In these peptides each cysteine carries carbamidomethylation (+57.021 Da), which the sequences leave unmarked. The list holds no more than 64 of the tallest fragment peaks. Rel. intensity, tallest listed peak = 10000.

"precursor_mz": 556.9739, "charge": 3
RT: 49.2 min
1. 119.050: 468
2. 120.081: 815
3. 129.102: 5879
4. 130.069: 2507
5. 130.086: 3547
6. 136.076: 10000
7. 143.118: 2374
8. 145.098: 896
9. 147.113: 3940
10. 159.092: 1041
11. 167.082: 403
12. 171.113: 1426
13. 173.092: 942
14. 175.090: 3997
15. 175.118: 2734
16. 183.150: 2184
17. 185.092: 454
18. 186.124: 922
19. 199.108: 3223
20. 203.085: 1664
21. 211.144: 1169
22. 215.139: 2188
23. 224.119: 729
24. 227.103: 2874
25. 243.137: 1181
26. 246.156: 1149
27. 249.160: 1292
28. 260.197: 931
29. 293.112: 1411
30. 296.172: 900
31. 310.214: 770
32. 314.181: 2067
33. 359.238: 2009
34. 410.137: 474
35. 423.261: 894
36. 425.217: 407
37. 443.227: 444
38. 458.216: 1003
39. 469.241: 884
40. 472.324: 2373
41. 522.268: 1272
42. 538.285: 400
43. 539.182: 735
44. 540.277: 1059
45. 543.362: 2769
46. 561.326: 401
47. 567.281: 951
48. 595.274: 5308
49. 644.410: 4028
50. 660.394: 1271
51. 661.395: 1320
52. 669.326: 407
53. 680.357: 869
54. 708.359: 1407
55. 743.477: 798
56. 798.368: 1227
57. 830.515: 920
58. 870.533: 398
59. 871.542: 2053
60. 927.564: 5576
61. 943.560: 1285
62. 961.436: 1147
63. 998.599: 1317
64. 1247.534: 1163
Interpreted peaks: 175.09 -> a2; 175.12 -> y1; 203.09 -> b2; 246.16 -> y2; 314.18 -> internal-GGKA; 359.24 -> y3; 469.24 -> internal-PEGGK; 472.32 -> y4; 540.28 -> internal-PEGGKA; 543.36 -> y5; 644.41 -> y6; 743.48 -> y7; 830.52 -> y8; 927.56 -> y9; 998.60 -> y10
Best match: MAPEGGKAPSVTALLAR, 99%
PTMs: none
Calculated monoisotopic mass: 1667.9029 Da
Error: -1.8 ppm
Explained intensity: 30%
Cleavages seen: 11 of 16
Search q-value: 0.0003
Looks chimeric with: WRDHLYEMDYLK (3+), giving 147.11 -> y1; 260.20 -> y2; 423.26 -> y3; 458.22 -> b3; 538.29 -> y4; 595.27 -> b4; 669.33 -> y5; 708.36 -> b5; 798.37 -> y6; 961.44 -> y7

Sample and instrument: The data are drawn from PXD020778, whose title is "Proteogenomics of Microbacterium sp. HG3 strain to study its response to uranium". Biological source: Microbacterium sp. Sample conditions: strain: HG3. The proteins had been digested by trypsin. The experiment used Q Exactive HF as its mass spectrometer.